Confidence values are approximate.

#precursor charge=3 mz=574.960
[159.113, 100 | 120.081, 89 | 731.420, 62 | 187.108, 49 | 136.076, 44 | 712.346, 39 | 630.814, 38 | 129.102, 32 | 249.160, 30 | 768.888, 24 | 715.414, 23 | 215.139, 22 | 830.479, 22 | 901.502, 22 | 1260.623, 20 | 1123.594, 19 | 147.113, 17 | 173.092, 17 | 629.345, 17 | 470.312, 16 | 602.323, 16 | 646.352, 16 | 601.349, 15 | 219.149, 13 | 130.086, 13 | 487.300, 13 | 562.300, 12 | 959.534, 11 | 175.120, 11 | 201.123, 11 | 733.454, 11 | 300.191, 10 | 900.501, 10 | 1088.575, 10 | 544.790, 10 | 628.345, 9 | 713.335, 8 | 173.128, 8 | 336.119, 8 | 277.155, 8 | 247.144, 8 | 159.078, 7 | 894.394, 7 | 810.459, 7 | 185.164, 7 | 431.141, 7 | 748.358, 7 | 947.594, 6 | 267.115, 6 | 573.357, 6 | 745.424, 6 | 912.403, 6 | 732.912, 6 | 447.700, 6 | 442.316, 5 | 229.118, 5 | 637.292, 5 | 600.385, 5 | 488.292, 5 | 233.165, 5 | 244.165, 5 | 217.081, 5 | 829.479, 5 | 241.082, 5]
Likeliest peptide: SVLYGDEEVPRSPFK
Confidence: confident, 99%
Other contenders: none close
Matched intensity: 57%
Bonds covered: 7 of 14
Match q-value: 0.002
Source protein: Filamin-A (FLNA, P21333)
Protein positions: 1522-1536
Species: Homo sapiens
Neutral mass: 1721.858 Da
Specificity: one end was not made by the enzyme
Order taken from the database: S1-V2, G5-D6, E8-V9, P10-F14
Ions assigned:
immonium F	120.081
y1-18	129.102
y1-17	130.086
immonium Y	136.076
y1	147.113
a2	159.113
b2	187.108
int(EV-28)	201.123
int(EV)	229.118
y2-17	277.155
b3	300.191
int(YGD)	336.119
int(GDEE)	431.141
y9(2+)	544.790
y11(2+)	630.814
y12(2+)	712.346
y6	731.420
y13(2+)	768.888
y8	959.534
y9	1088.575
y11	1260.623

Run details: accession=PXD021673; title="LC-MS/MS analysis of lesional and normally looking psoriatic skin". The biological source of the sample is Homo sapiens. Sample conditions: material: healthy skin; clinical group: healthy volunteer. Digestion: trypsin. These are HCD spectra acquired on Q Exactive.